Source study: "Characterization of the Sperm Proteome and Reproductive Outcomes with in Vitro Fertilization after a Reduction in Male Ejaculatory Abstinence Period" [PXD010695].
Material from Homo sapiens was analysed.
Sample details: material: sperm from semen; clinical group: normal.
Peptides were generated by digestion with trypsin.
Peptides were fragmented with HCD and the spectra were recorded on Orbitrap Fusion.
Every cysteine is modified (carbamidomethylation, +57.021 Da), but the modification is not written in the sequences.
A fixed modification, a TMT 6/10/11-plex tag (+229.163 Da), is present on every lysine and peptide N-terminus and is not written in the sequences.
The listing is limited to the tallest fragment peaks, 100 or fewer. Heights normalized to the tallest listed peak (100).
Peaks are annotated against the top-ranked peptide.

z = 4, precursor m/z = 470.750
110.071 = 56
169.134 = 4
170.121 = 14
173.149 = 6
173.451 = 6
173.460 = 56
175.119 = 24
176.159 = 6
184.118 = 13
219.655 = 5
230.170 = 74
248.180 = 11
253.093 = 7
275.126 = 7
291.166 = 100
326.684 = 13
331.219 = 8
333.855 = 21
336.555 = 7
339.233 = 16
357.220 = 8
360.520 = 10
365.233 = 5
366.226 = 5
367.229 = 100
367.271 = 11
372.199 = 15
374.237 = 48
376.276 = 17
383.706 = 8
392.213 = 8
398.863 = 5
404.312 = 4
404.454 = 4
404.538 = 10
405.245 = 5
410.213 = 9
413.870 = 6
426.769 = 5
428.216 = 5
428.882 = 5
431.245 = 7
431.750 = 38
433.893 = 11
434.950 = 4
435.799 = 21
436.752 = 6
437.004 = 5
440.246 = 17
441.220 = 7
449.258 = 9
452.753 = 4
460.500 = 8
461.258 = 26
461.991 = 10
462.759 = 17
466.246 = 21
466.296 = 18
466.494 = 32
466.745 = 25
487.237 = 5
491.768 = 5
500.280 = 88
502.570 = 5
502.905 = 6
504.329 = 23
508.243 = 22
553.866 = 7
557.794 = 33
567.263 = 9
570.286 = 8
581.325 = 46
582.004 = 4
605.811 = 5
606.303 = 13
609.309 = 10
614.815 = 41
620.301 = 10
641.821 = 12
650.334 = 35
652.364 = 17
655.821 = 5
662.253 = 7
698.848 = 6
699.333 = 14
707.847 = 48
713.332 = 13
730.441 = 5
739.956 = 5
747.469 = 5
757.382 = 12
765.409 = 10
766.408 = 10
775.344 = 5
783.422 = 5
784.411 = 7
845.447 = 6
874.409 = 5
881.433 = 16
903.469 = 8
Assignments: {"110.071": "imm H", "184.118": "b1 2+", "230.170": "cleaved tag", "253.093": "int DH", "291.166": "b3 2+", "326.684": "b4 2+", "333.855": "y6 3+", "339.233": "a1", "365.233": "y4-H2O 2+", "367.229": "b1", "372.199": "y7 3+", "374.237": "y4 2+", "376.276": "y1", "383.706": "b5 2+", "410.213": "y8 3+", "431.750": "y5 2+", "433.893": "y9 3+", "441.220": "b6 2+", "466.246": "precursor-H2O 4+", "466.296": "b2", "466.494": "precursor-NH3 4+", "466.745": "precursor-NH3 4+ isotope", "491.768": "y6-NH3 2+", "500.280": "y6 2+", "557.794": "y7 2+", "567.263": "b8 2+", "581.325": "b3", "605.811": "y8-H2O 2+", "606.303": "y8-NH3 2+", "614.815": "y8 2+", "641.821": "y9-NH3 2+", "650.334": "y9 2+", "652.364": "b4", "698.848": "y10-H2O 2+", "699.333": "y10-NH3 2+", "707.847": "y10 2+", "730.441": "y4-NH3", "747.469": "y4", "757.382": "y11 2+", "766.408": "b5", "881.433": "b6"}
Likeliest peptide: HVDANDHDQSRK
Assignment confidence: 99%
Formula: C72[13C]8H128N24[15N]2O26
Share of listed intensity explained: 66%
Source protein: Semenogelin-1 (SEMG1, P04279)
Peptide ends: one end was not made by the enzyme